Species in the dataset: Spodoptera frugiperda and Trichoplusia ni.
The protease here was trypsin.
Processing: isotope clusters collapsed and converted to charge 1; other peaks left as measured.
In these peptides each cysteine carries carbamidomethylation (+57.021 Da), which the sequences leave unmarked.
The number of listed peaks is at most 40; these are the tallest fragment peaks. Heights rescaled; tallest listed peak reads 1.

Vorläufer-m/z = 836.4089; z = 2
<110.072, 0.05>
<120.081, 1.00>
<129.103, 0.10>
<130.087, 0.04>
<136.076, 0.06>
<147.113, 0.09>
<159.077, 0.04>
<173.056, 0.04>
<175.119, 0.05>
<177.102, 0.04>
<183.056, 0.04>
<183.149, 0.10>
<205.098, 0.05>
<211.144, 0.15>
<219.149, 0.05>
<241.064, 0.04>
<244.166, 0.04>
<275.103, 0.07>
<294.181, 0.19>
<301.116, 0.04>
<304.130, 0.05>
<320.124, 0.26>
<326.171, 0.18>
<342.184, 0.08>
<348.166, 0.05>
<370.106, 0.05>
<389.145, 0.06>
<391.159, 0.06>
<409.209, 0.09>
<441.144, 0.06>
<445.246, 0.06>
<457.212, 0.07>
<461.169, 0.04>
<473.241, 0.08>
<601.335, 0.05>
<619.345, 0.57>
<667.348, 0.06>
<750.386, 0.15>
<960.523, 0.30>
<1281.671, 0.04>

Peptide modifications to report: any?
No.

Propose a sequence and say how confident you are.
DGFASSFPIMPLDFK
Certainty: 0.99

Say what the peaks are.
y1 +K = 147.113; y2 +F = 294.181; y3 +D = 409.209; y5 +PL = 619.345; y6 +M = 750.386; y8 +PI = 960.523; b2 +DG = 173.056; b3 +F = 320.124; b4 +A = 391.159; y1-H2O = 129.103; y1-NH3 = 130.087; y5-H2O = 601.335; int(AS) = 159.077; int(GF-CO) = 177.102; int(PI-CO) = 183.149; int(GF) = 205.098; int(PI) = 211.144; int(PLD) = 326.171; int(PIM) = 342.184; int(SFPI) = 445.246; int(MPLD) = 457.212; int(PLDF) = 473.241; int(PIMPLD) = 667.348; immonium F = 120.081

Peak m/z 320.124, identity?
The peak at m/z 320.124 comes from b3, that is, the first 3 residues (DGF), charge 1+.

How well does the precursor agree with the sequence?
Compared with the calculated m/z (836.4080), the error amounts to +1.1 ppm.

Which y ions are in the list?
y1, y2, y3, y5, y6 and y8.